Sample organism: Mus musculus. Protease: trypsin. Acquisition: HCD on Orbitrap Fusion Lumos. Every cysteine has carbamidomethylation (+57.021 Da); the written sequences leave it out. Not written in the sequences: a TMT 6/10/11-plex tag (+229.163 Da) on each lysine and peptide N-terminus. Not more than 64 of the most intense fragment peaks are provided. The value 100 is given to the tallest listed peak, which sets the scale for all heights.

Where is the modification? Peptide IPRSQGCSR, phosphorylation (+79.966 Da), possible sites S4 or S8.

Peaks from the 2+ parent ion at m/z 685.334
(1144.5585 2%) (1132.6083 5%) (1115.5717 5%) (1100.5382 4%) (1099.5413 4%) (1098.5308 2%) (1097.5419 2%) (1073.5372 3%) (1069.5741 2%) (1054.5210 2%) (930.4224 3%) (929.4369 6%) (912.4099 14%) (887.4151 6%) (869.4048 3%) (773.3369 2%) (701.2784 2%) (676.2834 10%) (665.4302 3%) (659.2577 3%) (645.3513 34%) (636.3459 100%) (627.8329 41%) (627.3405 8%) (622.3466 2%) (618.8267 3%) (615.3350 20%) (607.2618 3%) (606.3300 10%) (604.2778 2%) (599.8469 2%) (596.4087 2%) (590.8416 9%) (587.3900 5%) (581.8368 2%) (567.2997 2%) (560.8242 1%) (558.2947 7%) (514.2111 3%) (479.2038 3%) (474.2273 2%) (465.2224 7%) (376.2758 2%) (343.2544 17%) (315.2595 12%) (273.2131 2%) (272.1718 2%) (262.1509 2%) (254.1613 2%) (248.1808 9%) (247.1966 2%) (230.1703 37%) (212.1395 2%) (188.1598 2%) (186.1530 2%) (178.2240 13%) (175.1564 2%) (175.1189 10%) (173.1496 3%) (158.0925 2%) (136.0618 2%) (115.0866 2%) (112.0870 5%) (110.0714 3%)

It sits on S4: IPRS[+79.9663]QGCSR. Fits S4, not S8: y2 at 262.1509, y4 at 479.2038 and y5 at 607.2618.

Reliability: confident
Fragment ions: immonium R-17 at 112.0870, y1-17 at 158.0925, y1 at 175.1189, cleaved tag at 230.1703, y2 at 262.1509, a1 at 315.2595, b1 at 343.2544, y8-98(2+) at 465.2224, y4 at 479.2038, y8(2+) at 514.2111, b3 at 596.4087, y5 at 607.2618, precursor-98(2+) at 636.3459, b4-98 at 665.4302, y6-98 at 676.2834, y8-98 at 929.4369